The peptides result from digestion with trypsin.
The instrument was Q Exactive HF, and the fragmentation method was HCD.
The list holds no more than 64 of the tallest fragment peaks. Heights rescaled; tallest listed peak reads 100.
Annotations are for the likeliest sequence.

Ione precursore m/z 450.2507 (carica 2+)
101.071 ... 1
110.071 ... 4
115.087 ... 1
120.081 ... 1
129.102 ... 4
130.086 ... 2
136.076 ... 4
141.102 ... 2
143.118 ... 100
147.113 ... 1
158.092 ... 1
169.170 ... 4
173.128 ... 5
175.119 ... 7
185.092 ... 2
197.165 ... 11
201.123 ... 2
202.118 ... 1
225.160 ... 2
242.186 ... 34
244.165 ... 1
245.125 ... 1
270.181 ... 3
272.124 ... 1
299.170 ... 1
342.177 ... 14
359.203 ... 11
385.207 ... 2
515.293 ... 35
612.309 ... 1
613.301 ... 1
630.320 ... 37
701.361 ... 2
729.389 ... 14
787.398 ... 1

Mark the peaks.
175.119 is y1, 359.203 is y3, 515.293 is y5, 630.320 is y6, 729.389 is y7, 270.181 is b2, 385.207 is b3, 158.092 is y1-NH3, 245.125 is y2-NH3, 342.177 is y3-NH3, 612.309 is y6-H2O, 143.118 is a1, 242.186 is a2, 185.092 is PS internal, 272.124 is VDG internal

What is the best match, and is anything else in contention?
[+57.0215]-LVDGVPSR [0.85]

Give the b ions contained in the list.
b2 and b3.